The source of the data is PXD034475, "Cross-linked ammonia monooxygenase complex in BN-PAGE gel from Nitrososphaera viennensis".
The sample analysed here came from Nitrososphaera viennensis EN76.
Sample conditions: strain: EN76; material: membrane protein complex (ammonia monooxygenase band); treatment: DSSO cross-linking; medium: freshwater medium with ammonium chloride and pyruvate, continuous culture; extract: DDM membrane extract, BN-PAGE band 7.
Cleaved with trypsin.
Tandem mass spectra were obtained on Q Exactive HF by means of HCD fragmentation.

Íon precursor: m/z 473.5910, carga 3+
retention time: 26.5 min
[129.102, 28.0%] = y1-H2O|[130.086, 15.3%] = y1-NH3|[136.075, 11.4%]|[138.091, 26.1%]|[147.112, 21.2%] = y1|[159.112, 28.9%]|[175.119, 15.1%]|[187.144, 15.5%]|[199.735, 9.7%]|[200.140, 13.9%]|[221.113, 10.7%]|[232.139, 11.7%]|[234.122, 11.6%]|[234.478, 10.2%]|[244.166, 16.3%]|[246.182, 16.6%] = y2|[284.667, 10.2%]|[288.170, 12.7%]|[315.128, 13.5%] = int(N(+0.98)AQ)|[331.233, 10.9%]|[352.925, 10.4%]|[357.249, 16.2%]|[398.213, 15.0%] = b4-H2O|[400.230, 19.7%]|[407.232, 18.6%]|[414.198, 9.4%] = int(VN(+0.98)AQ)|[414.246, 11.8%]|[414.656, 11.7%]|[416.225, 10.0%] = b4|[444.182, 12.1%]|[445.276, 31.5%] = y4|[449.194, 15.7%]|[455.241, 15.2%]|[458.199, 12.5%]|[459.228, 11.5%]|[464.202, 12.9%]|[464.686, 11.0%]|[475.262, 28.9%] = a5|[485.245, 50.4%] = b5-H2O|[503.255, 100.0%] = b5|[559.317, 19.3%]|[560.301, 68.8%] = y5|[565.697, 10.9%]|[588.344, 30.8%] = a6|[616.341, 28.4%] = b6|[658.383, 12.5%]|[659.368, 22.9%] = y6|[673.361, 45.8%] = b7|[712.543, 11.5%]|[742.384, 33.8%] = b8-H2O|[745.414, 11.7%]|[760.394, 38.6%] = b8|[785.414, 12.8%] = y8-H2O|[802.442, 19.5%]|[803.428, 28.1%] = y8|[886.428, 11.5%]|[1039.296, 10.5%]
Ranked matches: {"RGTTSLGSVN(+0.98)AQVK": "highly likely, 95%"}
Modifications: deamidation on N10 | Molecular formula: C58H103N19O22 | Explained intensity: 56% | Bonds covered: 9 of 13 | Protein match: Uncharacterized protein (NVIE_016740, A0A060HS03) | Residues: 88-101 | Measured neutral mass: 1417.751 Da | Order not fixed by the main ion series: R1-T4, A11-Q12